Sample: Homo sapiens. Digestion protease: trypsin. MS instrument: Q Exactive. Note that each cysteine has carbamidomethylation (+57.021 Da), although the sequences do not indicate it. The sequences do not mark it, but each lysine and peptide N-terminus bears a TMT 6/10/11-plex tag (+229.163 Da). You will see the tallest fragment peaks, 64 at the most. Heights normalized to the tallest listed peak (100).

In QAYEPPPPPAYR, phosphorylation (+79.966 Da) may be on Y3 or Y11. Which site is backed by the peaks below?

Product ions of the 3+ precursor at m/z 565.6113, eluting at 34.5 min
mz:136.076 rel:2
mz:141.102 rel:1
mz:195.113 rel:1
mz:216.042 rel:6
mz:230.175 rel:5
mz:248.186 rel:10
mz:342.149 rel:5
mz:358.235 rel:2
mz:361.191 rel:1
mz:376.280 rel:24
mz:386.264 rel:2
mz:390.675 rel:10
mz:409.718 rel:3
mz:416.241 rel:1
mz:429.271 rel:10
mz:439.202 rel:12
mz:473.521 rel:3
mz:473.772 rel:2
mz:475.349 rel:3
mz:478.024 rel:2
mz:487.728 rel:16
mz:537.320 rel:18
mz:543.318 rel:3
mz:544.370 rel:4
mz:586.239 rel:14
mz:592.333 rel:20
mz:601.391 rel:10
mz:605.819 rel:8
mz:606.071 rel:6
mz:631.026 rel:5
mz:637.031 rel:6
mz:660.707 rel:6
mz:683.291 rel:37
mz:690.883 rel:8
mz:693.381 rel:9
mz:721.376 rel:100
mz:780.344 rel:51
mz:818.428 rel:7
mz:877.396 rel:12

QAYEPPPPPAY(+79.97)R, with Y11 as the site. The fragment evidence, y5 at 683.291, b4 at 721.376 and y6 at 780.344, agrees with Y11 but not with Y3.

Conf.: 0.99
Fragment ions:
136.076,Imm-Y
195.113,internal PP
216.042,Imm-Y(ph)
342.149,y5++
390.675,y6++
429.271,b2
439.202,y7++
487.728,y8++
586.239,y4
592.333,b3
683.291,y5
693.381,a4
721.376,b4
780.344,y6
818.428,b5
877.396,y7